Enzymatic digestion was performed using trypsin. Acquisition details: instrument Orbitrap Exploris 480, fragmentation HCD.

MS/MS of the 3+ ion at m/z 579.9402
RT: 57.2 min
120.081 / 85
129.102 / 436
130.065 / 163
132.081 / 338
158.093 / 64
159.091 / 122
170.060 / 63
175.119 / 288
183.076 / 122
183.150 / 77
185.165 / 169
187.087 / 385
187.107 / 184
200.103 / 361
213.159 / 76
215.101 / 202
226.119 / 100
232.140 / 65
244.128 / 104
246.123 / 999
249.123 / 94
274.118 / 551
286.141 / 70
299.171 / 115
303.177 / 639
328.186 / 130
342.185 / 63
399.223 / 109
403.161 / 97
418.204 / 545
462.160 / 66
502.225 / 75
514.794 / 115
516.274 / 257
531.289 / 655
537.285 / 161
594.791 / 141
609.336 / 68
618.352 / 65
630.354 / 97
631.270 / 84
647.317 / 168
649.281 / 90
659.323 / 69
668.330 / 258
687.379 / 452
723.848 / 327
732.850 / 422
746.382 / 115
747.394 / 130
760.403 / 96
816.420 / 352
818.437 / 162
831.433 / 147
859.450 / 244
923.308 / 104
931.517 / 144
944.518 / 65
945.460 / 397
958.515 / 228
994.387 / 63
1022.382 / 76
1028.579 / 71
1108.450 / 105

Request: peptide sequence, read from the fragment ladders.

Precursor m/z 579.9402, charge 3+, neutral mass 1736.799 Da.

y ions in order from the C-terminus, measured from water plus a proton (19.018):
y1 175.119: +156.101 = R
y2 232.140: +57.021 = G
y3 303.177: +71.037 = A
y4 418.204: +115.027 = D
y5 531.289: +113.085 = L/I
y6 630.354: +99.065 = V
y7 687.379: +57.025 = G
y8 816.420: +129.041 = E
y9 945.460: +129.040 = E
How far from the last y ion to MH+? 792.35 = a stretch that the mass alone does not identify

Take a proton (1.007) as the start and read the b series from the N-terminus:
b2 274.118: +273.111 = a gap that could be S + W
b3 403.161: +129.043 = E
b(n) 1108.450: +705.289 = a stretch that the mass alone does not identify

Given the precursor mass, the b ion at 403.161 and the y ion at 945.460 break bonds that are 390.19 apart: a stretch that the mass alone does not identify

That gives [gap 273.111]E[gap 390.19]EEGVLDAGR; these steps do not settle the rest. Mass does not tell L from I, so L stands for either.

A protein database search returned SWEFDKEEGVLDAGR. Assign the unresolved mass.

SW accounts for the 273.111 gap (calc. 273.111).
FDK accounts for the 390.19 gap (calc. 390.190).
Whole peptide: calculated 1736.801 Da, measured 1736.799.

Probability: 0.99
Fragment ions:
Imm-F	120.081
y1-NH3	158.093
Imm-W	159.091
y1	175.119
internal-VL-CO	185.165
internal-VL	213.159
y2	232.140
internal-DK	244.128
a2	246.123
b2	274.118
internal-EGV	286.141
y3	303.177
internal-VLD	328.186
internal-EGVL	399.223
b3	403.161
y4	418.204
y5	531.289
y10^2	537.285
y11^2	594.791
y6	630.354
y12-H2O^2	659.323
y12^2	668.330
y7	687.379
y13-H2O^2	723.848
y13^2	732.850
y8	816.420
y9	945.460
b9	1108.450